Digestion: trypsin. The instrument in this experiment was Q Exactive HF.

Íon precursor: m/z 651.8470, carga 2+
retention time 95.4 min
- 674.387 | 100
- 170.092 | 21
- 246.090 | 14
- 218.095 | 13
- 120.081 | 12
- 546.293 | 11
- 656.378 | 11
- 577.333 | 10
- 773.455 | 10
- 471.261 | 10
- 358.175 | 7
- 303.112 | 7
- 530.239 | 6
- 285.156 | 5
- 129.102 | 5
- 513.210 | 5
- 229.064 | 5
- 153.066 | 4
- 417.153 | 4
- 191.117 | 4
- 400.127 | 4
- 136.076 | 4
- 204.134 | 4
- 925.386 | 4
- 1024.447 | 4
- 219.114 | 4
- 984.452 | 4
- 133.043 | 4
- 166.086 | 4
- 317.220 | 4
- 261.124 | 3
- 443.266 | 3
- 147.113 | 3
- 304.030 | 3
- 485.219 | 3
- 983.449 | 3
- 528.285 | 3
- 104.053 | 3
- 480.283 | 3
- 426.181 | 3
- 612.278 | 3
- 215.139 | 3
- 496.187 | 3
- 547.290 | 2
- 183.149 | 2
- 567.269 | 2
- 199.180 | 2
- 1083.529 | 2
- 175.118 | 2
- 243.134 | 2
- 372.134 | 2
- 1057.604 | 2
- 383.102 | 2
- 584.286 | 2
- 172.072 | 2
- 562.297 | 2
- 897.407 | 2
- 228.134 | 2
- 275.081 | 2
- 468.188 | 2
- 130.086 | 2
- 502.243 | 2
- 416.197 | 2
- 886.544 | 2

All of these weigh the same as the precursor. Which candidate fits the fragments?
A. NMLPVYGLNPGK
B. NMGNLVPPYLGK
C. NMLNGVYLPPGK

Answer: B, NMGNLVPPYLGK. The b and y ions that match come to 4 for A, 13 for B and 7 for C.

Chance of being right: 0.99
What each peak is:
y6	674.387
b2	246.090
a2	218.095
y5	577.333
y7	773.455
PPYL internal	471.261
PPY internal	358.175
b3	303.112
b5	530.239
GNL internal	285.156
y1-H2O	129.102
b5-NH3	513.210
b2-NH3	229.064
b4	417.153
b4-NH3	400.127
imm(Y)	136.076
y2	204.134
y3	317.220
PY internal	261.124
y1	147.113
PPYLG internal	528.285
imm(M)	104.053
y4	480.283
b6-NH3	612.278
y10	1057.604
GN internal	172.072
NL internal	228.134
y1-NH3	130.086
a5	502.243
MGNL internal	416.197
y8	886.544